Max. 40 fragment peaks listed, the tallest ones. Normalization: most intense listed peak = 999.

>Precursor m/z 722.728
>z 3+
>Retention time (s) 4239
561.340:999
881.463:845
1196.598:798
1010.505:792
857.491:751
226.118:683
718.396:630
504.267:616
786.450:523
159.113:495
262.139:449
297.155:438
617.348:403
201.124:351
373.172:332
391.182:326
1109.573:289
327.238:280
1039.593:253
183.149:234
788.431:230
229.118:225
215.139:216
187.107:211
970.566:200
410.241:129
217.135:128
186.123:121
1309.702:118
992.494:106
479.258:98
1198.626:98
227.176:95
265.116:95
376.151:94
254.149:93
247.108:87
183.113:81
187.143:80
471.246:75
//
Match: KVVSFPQALSVEYTLLEDK 0.99
Mods: none
Chemical formula: C100H160N22O31
Calculated mass: 2165.1620 Da
Matched intensity: 92%
Measured neutral mass: 2165.162 Da
Peaks accounted for: [(262.14, "y2"), (391.18, "y3"), (504.27, "y4"), (617.35, "y5"), (718.40, "y6"), (881.46, "y7"), (1010.51, "y8"), (1109.57, "y9"), (1196.60, "y10"), (1309.70, "y11"), (327.24, "b3"), (561.34, "b5"), (786.45, "b7"), (857.49, "b8"), (970.57, "b9"), (373.17, "y3-H2O"), (992.49, "y8-H2O"), (1039.59, "b10-H2O"), (159.11, "VS-CO internal"), (183.11, "LS-H2O internal"), (187.11, "VS internal"), (187.14, "TL-CO internal"), (201.12, "LS internal"), (215.14, "TL internal"), (226.12, "PQ internal"), (227.18, "LL internal"), (229.12, "VE internal"), (247.11, "YT-H2O internal"), (265.12, "YT internal"), (297.16, "PQA internal"), (410.24, "PQAL internal"), (471.25, "LLED internal")]

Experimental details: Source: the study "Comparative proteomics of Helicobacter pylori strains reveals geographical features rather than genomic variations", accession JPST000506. The sample: organism: Helicobacter pylori. Protein digestion was performed with trypsin.